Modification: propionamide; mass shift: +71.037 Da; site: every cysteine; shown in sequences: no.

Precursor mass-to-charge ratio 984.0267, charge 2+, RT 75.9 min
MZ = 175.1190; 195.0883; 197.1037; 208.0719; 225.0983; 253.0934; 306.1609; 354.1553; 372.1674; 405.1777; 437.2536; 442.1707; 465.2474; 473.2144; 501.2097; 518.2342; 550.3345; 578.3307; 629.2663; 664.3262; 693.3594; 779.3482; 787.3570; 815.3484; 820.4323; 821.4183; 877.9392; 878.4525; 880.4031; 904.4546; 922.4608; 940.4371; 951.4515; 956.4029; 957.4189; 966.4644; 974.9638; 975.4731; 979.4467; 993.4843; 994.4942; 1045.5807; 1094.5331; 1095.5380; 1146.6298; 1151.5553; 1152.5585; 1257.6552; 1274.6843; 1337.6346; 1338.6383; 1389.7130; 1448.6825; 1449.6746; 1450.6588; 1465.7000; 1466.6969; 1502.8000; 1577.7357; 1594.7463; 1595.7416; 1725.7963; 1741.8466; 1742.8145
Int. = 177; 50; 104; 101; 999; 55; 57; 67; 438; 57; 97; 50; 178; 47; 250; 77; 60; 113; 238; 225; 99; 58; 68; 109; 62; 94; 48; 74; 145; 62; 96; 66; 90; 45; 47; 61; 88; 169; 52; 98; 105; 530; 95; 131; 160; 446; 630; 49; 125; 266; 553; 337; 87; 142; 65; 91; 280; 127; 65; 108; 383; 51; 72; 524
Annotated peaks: {"175.1190": "y1", "1045.5807": "y9", "1146.6298": "y10", "1274.6843": "y11", "1389.7130": "y12", "1502.8000": "y13", "820.4323": "y14²⁺", "877.9392": "y15²⁺", "465.2474": "b4", "578.3307": "b5", "693.3594": "b6", "821.4183": "b7", "922.4608": "b8", "1257.6552": "y11-NH3", "904.4546": "b8-H2O", "437.2536": "a4", "550.3345": "a5"}
Putative peptide: LVDHIDQTPGFSLQQLR [99%]
Mods: none; Share of listed intensity explained: 23%; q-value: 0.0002; Protein: ATP-dependent RNA helicase DDX51 (DDX51, Q8N8A6); Location: 350-366; Neutral mass: 1966.039 Da; Order not fixed by the main ion series: L1-V2, P9-L16

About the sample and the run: Biological source: Homo sapiens. Sample conditions: material: anti-Flag immunoprecipitate from whole-cell lysate; extract: Flag affinity pull-down, SDS-PAGE gel bands. The digest was prepared with trypsin. Spectra were acquired by HCD fragmentation; the instrument was Q Exactive HF.